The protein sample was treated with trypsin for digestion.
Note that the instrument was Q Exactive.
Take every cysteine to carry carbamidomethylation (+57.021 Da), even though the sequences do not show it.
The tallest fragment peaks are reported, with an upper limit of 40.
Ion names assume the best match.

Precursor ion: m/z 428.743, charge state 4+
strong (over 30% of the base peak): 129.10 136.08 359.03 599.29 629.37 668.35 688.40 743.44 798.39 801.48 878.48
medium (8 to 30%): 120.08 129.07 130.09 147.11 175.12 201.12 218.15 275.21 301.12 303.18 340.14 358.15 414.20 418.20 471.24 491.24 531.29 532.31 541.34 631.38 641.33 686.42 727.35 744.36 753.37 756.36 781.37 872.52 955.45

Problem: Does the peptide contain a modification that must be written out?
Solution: Negative.

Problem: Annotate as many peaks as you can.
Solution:
  147.11 y1
  275.21 y2
  631.38 y5
  688.40 y6
  801.48 y7
  872.52 y8
  471.24 b4
  129.10 y1-H2O
  130.09 y1-NH3
  301.12 internal-GNE
  358.15 internal-GYH
  414.20 internal-IGNE
  136.08 imm. Y

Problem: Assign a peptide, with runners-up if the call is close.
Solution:
1. IGYHLQQAIGNELKK (99%)

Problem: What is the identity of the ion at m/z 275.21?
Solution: The peak at m/z 275.21 comes from y2, that is, the last 2 residues (KK), charge 1+.